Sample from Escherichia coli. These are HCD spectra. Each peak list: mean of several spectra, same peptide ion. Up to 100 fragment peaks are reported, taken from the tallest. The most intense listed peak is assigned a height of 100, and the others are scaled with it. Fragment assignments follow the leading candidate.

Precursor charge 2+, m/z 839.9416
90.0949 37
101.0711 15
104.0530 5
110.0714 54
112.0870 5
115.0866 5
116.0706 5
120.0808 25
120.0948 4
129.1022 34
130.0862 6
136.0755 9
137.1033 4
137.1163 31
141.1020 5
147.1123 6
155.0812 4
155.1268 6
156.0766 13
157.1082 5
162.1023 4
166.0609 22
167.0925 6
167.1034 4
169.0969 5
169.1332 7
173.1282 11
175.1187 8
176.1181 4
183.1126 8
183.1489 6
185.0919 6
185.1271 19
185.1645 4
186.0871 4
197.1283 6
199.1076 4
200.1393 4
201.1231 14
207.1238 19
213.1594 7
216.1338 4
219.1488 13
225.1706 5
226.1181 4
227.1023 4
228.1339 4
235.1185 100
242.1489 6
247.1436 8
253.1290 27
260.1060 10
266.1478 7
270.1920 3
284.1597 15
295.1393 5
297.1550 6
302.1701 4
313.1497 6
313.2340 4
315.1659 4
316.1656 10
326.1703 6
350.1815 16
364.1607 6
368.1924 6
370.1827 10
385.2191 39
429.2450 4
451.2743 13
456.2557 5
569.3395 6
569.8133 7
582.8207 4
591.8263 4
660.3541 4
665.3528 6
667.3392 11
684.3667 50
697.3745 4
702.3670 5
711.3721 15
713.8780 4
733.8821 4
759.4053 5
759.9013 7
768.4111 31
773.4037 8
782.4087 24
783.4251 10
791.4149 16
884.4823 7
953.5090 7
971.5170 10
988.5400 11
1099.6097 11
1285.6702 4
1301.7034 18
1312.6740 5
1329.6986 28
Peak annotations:
imm(H): 110.07
imm(R-17): 112.09
y1: 116.07
y2-18: 235.12
y2: 253.13
b2: 270.19
y3: 350.18
internal EPH: 364.16
b3-17: 368.19
b3: 385.22
b4: 456.26
b5: 569.34
b11-18^2: 591.83
b12^2: 665.35
b6-17: 667.34
b6: 684.37
b13^2: 713.88
b14-18^2: 773.40
b14^2: 782.41
b8: 884.48
b9-18: 953.51
b9: 971.52
b10: 1099.61
a12: 1301.70
b12-17: 1312.67
b12: 1329.70
Candidate sequences: {"RIDAIDVTSKTEPHP": "99%"}
Mods: none
Calculated monoisotopic mass: 1677.8686 Da
Explained intensity: 41%